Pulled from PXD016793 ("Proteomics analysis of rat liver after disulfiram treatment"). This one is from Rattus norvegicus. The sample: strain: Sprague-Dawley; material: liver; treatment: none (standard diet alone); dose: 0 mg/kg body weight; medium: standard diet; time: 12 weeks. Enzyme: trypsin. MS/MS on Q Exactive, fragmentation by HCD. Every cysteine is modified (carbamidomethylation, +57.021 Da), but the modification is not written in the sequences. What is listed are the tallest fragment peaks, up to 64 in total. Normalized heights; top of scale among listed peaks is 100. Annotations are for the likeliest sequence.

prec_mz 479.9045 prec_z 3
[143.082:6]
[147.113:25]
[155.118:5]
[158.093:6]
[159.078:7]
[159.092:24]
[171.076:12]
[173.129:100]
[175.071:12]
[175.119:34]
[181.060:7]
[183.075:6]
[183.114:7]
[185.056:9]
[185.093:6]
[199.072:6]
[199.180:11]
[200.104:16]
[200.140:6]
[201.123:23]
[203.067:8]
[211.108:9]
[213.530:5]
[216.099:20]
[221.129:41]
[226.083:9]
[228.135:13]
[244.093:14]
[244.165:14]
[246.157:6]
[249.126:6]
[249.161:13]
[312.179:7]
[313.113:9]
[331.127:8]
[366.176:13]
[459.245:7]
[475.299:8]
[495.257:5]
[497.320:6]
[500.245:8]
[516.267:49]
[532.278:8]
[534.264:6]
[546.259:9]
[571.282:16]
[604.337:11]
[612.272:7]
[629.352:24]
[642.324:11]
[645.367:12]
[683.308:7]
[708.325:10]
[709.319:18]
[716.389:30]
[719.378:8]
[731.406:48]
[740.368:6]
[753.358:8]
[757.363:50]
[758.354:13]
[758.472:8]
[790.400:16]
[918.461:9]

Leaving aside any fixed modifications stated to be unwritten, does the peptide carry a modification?
No, there is none to report.

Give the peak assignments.
y1-NH3 (158.093) | y1 (175.119) | a2 (216.099) | b2-H2O (226.083) | b2 (244.093) | y4 (475.299) | y9 2+ (516.267) | y5 (604.337) | y6 (719.378) | y7 (790.400) | y8 (918.461)

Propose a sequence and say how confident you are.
{"NEYLQADEATKR": "99%"}

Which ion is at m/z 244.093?
That peak, m/z 244.093, is b2: the first 2 residues (NE), charge 1+.

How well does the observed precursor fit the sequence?
Theory gives m/z 479.9038; the error is then +1.5 ppm.

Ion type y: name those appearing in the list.
y1, y4, y5, y6, y7, y8 and y9.

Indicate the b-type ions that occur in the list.
b2.